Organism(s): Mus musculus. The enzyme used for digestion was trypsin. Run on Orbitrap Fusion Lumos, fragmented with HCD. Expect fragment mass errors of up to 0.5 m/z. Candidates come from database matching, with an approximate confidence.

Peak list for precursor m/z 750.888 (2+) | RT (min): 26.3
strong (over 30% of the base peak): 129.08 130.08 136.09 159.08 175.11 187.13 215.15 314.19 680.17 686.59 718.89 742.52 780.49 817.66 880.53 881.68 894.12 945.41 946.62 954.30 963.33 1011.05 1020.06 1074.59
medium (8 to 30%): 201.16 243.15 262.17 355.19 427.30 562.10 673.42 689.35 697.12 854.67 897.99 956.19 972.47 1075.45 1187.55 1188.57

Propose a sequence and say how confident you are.
1. (+42.01)-SALLEQKEQQER [confident]

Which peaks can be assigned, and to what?
y(1): 175.11
b(2): 201.16
b(3): 314.19
b(4): 427.30
y(11)++: 686.59
y(5): 689.35
y(7): 945.41
y(8): 1074.59
y(8) 13C: 1075.45
y(9): 1187.55